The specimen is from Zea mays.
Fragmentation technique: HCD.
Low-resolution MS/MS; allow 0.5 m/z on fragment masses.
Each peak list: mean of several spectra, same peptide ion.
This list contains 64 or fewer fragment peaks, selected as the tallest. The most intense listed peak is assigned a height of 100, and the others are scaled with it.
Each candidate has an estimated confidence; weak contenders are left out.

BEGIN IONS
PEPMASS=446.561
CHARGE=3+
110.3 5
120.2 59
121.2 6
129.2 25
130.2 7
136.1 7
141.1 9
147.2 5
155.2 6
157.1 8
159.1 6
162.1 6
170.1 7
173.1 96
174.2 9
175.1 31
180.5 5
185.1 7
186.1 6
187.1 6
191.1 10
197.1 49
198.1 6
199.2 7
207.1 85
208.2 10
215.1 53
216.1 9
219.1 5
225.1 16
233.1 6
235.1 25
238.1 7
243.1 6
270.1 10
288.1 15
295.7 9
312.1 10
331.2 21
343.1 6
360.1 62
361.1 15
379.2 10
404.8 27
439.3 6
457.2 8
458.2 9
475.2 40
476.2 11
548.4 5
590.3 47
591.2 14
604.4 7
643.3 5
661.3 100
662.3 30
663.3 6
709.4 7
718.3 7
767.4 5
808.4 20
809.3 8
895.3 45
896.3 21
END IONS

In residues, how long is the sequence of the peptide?
Residues: 12.

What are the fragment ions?
175.1 → y1 +R
360.1 → y3 +GK
475.2 → y4 +D
238.1 → y4^2+
590.3 → y5 +D
295.7 → y5^2+
661.3 → y6 +A
331.2 → y6^2+
808.4 → y7 +F
404.8 → y7^2+
270.1 → y7^3+
895.3 → y8 +S
548.4 → y10^2+ +SL
243.1 → b2 +EL
157.1 → y1-H2O
457.2 → y4-H2O
458.2 → y4-NH3
643.3 → y6-H2O
225.1 → b2-H2O
312.1 → b3-H2O
215.1 → a2
120.2 → imm(F)
361.1 → y3 isotope
476.2 → y4 isotope
591.2 → y5 isotope
662.3 → y6 isotope
809.3 → y7 isotope
896.3 → y8 isotope

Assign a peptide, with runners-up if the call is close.
ELSLSFADDGKR, probability 99%